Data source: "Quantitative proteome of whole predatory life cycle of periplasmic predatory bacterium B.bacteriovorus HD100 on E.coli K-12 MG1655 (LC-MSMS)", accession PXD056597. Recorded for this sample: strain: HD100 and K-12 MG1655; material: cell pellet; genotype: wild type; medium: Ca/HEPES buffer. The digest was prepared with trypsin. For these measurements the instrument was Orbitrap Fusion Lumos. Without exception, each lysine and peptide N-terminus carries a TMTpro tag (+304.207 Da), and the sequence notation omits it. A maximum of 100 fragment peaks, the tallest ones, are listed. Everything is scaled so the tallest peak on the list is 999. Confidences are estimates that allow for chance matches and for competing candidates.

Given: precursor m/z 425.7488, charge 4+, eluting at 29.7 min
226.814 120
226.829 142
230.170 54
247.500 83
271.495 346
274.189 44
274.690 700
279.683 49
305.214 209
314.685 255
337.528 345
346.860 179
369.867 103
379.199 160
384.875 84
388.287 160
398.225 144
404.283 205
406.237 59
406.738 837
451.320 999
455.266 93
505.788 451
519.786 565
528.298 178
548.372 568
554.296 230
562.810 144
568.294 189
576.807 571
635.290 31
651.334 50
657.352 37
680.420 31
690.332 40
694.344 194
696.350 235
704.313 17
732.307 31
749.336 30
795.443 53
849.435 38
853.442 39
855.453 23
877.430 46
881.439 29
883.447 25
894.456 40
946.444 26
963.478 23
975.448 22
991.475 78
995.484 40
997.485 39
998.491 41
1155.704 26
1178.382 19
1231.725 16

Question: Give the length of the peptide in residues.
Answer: 9 residues.

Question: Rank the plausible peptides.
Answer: VHRDPENPK
Estimated probability: 98%

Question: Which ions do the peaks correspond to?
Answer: b4³⁺ (271.50); y2²⁺ (274.69); intact tag (305.21); b6³⁺ (346.86); b7³⁺ (384.88); b4-NH3²⁺ (398.23); b1 (404.28); b4²⁺ (406.74); y1 (451.32); b5²⁺ (455.27); b6²⁺ (519.79); y2 (548.37); b7-NH3²⁺ (568.29); b7²⁺ (576.81); b3-NH3 (680.42); b4-NH3 (795.44)

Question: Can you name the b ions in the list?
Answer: b1, b4, b5, b6 and b7.

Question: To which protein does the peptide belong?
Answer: Aspartate-semialdehyde dehydrogenase (asd, Q6MQI2), residues 289 to 297.

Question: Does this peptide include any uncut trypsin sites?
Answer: 1: after R3.

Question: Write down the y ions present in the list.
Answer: y1 and y2.